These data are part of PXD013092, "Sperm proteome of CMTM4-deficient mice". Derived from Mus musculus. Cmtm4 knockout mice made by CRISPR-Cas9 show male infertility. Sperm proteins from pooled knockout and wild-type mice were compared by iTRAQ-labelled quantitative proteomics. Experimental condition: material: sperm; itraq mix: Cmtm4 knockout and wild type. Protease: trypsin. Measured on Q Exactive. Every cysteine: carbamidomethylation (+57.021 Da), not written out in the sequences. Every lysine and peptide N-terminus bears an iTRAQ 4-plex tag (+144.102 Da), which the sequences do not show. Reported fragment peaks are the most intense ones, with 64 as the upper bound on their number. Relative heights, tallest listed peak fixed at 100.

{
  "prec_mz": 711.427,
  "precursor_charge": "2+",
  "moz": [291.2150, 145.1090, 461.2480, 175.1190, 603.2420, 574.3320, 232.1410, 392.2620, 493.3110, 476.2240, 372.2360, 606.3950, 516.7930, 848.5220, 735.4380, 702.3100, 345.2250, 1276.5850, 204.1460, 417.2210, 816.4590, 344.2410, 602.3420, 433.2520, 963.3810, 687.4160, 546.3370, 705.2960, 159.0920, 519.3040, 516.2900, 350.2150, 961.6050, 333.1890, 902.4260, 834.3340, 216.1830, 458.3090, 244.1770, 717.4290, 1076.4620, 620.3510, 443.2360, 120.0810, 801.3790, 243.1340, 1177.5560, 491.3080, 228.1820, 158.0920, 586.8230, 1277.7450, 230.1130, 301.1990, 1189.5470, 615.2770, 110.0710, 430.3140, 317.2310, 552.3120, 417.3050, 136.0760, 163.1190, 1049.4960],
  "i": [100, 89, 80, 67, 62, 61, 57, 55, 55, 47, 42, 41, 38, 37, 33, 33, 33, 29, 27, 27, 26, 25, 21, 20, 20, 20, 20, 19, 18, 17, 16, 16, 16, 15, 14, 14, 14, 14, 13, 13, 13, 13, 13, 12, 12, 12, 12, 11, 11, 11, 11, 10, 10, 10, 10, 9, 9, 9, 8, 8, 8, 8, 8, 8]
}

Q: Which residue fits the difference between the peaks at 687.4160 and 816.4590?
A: They sit 129.0430 apart, and that matches glutamate (E) (residue mass 129.0426).

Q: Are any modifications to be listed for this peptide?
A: Negative.

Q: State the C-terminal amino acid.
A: That is lysine (K).

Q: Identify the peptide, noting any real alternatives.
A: STQLLELTTK (0.99)

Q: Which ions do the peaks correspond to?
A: 291.2150 y(1), 392.2620 y(2), 493.3110 y(3), 606.3950 y(4), 735.4380 y(5), 848.5220 y(6), 961.6050 y(7), 232.1410 b(1), 333.1890 b(2), 461.2480 b(3), 574.3320 b(4), 687.4160 b(5), 816.4590 b(6), 717.4290 y(5)-H2O, 443.2360 b(3)-H2O, 204.1460 a(1), 433.2520 a(3), 546.3370 a(4), 230.1130 internal TQ, 243.1340 internal LE, 145.1090 whole tag

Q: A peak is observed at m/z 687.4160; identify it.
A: You are looking at b(5) at m/z 687.4160, which corresponds to the first 5 residues (STQLL), charge 1+.

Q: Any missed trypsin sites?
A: Count: 0.